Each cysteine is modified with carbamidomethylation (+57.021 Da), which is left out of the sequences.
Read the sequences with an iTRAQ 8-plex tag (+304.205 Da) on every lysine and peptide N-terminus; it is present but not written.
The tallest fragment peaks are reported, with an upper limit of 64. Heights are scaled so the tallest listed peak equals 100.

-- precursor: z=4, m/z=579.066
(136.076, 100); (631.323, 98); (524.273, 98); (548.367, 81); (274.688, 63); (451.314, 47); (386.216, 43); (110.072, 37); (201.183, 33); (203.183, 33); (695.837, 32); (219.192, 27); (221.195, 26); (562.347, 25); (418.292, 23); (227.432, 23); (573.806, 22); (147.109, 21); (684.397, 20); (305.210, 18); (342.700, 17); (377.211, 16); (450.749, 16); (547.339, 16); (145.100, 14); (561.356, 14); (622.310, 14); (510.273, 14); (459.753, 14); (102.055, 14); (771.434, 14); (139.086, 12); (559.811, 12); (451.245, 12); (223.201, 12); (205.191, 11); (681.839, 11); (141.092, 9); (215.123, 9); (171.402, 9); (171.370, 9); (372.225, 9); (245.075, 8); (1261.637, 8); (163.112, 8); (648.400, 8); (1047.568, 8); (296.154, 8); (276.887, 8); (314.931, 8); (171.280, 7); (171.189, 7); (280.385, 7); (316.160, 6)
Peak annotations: y1 (451.314), y2 (548.367), y2(2+) (274.688), b1 (418.292), b2 (547.339), b3 (684.397), b3(2+) (342.700), b4 (771.434), b4(2+) (386.216), b5(2+) (459.753), b6(2+) (524.273), b7(2+) (573.806), b8 (1261.637), b8(2+) (631.323), b9(2+) (695.837), b4-18(2+) (377.211), b5-18(2+) (450.749), b8-18(2+) (622.310), int DE (245.075), Imm-E (102.055), Imm-H (110.072), Imm-Y (136.076), whole tag (305.210)
Peptide: IEHSFEVDEYVLPK
Conf.: secure
Lower-ranked matches: none found
Formula: C93[13C]14H165N23[15N]2O31
Intensity explained: 66%
Bonds covered: 11 of 13
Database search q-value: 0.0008
Species: Capra hircus
Measured neutral mass: 2312.235 Da
Order taken from the database: Y10-L12

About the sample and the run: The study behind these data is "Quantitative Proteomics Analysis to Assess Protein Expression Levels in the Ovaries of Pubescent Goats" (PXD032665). The biological material was derived from Capra hircus. Sample conditions: strain: Anhui white goat; material: ovary; itraq mix: prepubertal and pubertal ovaries. Protein cleavage by trypsin. The measurements were made on Q Exactive HF.